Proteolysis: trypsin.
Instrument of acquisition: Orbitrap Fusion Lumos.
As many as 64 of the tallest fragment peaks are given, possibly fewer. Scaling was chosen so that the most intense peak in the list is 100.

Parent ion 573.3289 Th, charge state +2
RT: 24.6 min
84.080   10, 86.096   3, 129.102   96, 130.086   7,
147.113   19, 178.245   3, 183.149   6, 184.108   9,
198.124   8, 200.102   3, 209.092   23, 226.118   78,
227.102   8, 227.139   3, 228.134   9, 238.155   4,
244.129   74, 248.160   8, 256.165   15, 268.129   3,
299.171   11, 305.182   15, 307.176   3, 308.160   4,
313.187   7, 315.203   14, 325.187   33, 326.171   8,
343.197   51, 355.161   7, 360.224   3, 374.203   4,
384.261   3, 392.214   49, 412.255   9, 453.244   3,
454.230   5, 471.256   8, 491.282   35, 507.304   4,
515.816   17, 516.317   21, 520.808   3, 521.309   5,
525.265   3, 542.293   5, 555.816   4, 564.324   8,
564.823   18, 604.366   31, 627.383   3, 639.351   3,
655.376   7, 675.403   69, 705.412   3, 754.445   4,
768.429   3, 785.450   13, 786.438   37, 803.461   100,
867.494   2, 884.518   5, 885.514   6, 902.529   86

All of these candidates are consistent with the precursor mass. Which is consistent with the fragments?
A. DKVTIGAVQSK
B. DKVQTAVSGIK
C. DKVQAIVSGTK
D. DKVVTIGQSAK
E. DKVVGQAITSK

C, namely DKVQAIVSGTK. How many b and y ions does each candidate match? 6 for A, 8 for B, 16 for C, 7 for D and 6 for E.

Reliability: high
Explained peaks: [(147.113, "y1"), (248.160, "y2"), (305.182, "y3"), (392.214, "y4"), (491.282, "y5"), (604.366, "y6"), (675.403, "y7"), (803.461, "y8"), (902.529, "y9"), (515.816, "y10²⁺"), (244.129, "b2"), (343.197, "b3"), (471.256, "b4"), (542.293, "b5"), (655.376, "b6"), (754.445, "b7"), (129.102, "y1-H2O"), (130.086, "y1-NH3"), (374.203, "y4-H2O"), (785.450, "y8-H2O"), (786.438, "y8-NH3"), (884.518, "y9-H2O"), (507.304, "y10-NH3²⁺"), (226.118, "b2-H2O"), (227.102, "b2-NH3"), (325.187, "b3-H2O"), (326.171, "b3-NH3"), (453.244, "b4-H2O"), (454.230, "b4-NH3"), (525.265, "b5-NH3"), (315.203, "a3"), (627.383, "a6"), (564.324, "precursor-H2O²⁺"), (200.102, "internal-QA"), (228.134, "internal-VQ"), (299.171, "internal-VQA"), (313.187, "internal-QAI"), (412.255, "internal-VQAI"), (84.080, "K-NH3 immonium"), (86.096, "L/I immonium"), (516.317, "y10²⁺ 13C")]